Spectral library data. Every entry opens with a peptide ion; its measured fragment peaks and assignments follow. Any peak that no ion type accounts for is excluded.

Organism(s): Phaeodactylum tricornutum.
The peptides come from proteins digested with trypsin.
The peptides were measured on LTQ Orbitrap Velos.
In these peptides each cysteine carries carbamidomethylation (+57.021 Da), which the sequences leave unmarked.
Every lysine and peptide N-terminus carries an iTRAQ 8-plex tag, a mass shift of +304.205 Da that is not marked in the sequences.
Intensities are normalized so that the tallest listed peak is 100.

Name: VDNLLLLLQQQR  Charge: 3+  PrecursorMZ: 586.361
(175.119, 20) [y1]
(199.181, 12) [LL-CO internal]
(227.175, 11) [LL internal]
(286.151, 6) [y2-NH3]
(303.177, 9) [y2]
(305.211, 14) [tag ion]
(336.694, 5) [y5^2]
(404.279, 17) [b1]
(431.236, 19) [y3]
(501.293, 18) [b2-H2O]
(519.305, 22) [b2]
(542.265, 8) [y4-NH3]
(559.294, 56) [y4]
(633.348, 100) [b3]
(655.351, 6) [y5-NH3]
(672.378, 72) [y5]
(718.436, 19) [a4]
(746.431, 99) [b4]
(785.463, 65) [y6]
(831.518, 5) [a5]
(859.516, 59) [b5]
(898.547, 71) [y7]
(972.601, 30) [b6]
(1011.631, 18) [y8]
(1085.685, 6) [b7]
Confidence in the match: very high

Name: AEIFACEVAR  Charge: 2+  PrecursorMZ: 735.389
(102.055, 13) [imm E]
(112.087, 12) [imm R-NH3]
(133.043, 10) [imm C(cam)]
(158.092, 16) [y1-NH3]
(175.119, 100) [y1]
(246.157, 9) [y2]
(305.210, 27) [tag ion]
(345.224, 23) [y3]
(361.118, 13) [ACE internal]
(376.247, 45) [b1]
(389.149, 10) [CEV internal]
(474.266, 8) [y4]
(477.291, 8) [a2]
(505.288, 38) [b2]
(618.372, 22) [b3]
(634.293, 9) [y5]
(705.334, 19) [y6]
(765.442, 11) [b4]
(836.484, 8) [b5]
(852.402, 30) [y7]
(965.489, 27) [y8]
(1094.531, 30) [y9]
Confidence in the match: very high